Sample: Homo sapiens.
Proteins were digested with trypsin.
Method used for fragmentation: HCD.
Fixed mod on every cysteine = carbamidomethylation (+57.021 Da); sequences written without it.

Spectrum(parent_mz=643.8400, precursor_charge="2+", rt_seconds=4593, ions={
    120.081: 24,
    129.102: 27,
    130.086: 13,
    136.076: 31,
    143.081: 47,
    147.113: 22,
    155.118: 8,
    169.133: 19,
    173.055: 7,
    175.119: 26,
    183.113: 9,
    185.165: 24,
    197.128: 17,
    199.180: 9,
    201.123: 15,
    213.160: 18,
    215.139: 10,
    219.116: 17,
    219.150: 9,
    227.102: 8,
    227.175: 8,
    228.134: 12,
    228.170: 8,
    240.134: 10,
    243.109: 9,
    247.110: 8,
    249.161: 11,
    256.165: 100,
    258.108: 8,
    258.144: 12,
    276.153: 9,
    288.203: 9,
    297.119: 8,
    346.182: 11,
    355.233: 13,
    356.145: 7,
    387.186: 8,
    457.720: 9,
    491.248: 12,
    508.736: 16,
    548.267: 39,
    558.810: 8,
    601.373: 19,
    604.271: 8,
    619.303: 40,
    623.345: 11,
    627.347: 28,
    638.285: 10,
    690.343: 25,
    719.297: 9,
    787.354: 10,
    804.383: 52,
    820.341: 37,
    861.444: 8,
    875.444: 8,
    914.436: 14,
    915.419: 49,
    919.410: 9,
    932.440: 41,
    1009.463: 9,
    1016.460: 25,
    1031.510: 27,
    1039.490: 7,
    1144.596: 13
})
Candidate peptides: {"[Carbamyl]-VLVQNAAGSQEK": "90%"}
PTMs: carbamylation on the N-terminus | Formula: C53H91N17O20 | Error: +2.2 ppm | Explained intensity: 57% | Measured neutral mass: 1285.665 Da
Peak labels:
ion	m/z
y1-H2O	129.102
y1-NH3	130.086
b1	143.081
y1	147.113
internal-LV-CO	185.165
internal-LV	213.160
internal-VQ	228.134
a2	228.170
internal-QN	243.109
b2	256.165
internal-QE	258.108
y2-H2O	258.144
y2	276.153
b3	355.233
y3-NH3	387.186
y9-H2O++	457.720
y4	491.248
y5	548.267
y6	619.303
y7	690.343
y8-NH3	787.354
y8	804.383
y9-H2O	914.436
y9-NH3	915.419
y9	932.440
y10	1031.510
y11	1144.596